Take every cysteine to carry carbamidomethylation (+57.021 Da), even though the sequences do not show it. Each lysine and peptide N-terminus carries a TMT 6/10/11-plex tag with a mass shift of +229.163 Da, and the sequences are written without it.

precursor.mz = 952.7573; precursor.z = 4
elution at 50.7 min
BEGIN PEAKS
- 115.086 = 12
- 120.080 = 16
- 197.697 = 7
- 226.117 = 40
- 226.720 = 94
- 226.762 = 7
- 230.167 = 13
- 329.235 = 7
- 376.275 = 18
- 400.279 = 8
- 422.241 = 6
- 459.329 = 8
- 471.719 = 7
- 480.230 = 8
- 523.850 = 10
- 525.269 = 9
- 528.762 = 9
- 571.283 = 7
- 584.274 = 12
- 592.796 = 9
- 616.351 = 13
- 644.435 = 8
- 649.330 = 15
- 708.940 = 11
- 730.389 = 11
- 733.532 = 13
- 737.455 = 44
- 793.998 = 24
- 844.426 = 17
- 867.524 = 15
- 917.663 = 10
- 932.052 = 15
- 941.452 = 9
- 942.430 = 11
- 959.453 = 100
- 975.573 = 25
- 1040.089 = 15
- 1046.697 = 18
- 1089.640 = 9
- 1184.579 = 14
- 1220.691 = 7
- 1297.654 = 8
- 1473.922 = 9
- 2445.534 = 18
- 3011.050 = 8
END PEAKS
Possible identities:
- VASENNDPQLADFVESEFLGEQIEAIKK: 99%
Modifications: only the fixed ones; Calculated mass: 3807.0187 Da; Share of listed intensity explained: 71%; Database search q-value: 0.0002; Neutral mass: 3807.000 Da
Assigned peaks: b7+ at 959.453, y9++ at 737.455, int. PQ at 226.117, y13++ at 975.573, y10++ at 793.998, y1+ at 376.275, y5+ at 1046.697, b6+ at 844.426, F immonium at 120.080, y14++ at 1040.089, y12++ at 932.052, y11++ at 867.524, b9+ at 1184.579, b4+ at 616.351, whole tag at 230.167, y2+ at 733.532, y8++ at 708.940, b7-NH3+ at 942.430, b5+ at 730.389, y4+ at 917.663, y5++ at 523.850, int. PQLAD at 525.269, y9+ at 1473.922, b7-H2O+ at 941.452, y15++ at 1089.640, y4++ at 459.329, b2+ at 400.279, b10+ at 1297.654, y7++ at 644.435, y17++ at 1220.691, b1+ at 329.235

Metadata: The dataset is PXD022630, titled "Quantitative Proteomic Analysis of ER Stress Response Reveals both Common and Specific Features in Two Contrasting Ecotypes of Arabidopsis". The material is from Arabidopsis thaliana. The sample: material: whole seedlings. Cleaved with trypsin. Spectra were acquired by HCD fragmentation; the instrument was Q Exactive.